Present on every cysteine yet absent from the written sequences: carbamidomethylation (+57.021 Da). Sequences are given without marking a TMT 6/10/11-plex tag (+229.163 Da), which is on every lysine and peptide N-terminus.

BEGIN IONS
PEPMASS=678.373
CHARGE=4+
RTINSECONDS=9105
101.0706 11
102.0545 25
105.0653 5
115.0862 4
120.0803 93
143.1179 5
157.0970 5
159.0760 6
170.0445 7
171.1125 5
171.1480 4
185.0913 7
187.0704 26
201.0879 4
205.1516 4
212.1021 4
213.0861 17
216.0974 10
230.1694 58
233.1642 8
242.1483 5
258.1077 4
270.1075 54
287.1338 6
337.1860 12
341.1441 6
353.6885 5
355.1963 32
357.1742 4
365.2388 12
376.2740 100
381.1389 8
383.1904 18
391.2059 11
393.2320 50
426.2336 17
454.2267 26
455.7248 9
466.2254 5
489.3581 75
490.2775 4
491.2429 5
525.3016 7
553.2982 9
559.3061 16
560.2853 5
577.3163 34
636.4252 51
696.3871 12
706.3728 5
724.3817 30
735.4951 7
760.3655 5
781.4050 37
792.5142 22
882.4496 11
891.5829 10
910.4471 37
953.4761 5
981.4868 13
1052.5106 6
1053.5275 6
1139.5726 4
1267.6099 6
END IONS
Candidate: YPSFGEAASQPDGLAVVGVFLK
Confidence in the match: firm
Competing matches: none close
Modifications: only the fixed ones
Bond coverage: 13 of 21
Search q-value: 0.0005
Source protein: Carbonic anhydrase (cahz, A0A671VMP8)
Residues: 127-148
Neutral mass: 2709.463 Da
Stretches of unproven order: P2-S3, A8-Q10, P11-V16
Fragment assignments:
  101.07 imm Q
  102.05 imm E
  120.08 imm F
  143.12 int(GL-28)
  157.10 int(VG)
  159.08 int(AS)
  171.11 int(GL)
  185.09 int(PS)
  187.07 int(GE)
  201.09 int(EA)
  213.09 int(PD)
  216.10 int(SQ)
  230.17 whole tag
  242.15 int(GLA)
  258.11 int(GEA)
  270.11 int(PDG)
  287.13 int(ASQ)
  341.14 int(QPD)
  357.17 int(DGLA)
  365.24 a1
  376.27 y1
  383.19 int(PDGL)
  393.23 b1
  454.23 int(PDGLA)
  489.36 y2
  553.30 int(PDGLAV)
  559.31 b3-18
  577.32 b3
  636.43 y3
  696.39 a4
  706.37 b4-18
  724.38 b4
  735.50 y4
  781.41 b5
  792.51 y5
  882.45 a6
  891.58 y6
  910.45 b6
  953.48 a7
  981.49 b7
  1267.61 b10

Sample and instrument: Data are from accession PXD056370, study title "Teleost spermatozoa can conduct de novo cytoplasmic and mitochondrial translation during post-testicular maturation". Species sampled: Sparus aurata. enzyme=trypsin. Method used for fragmentation: HCD.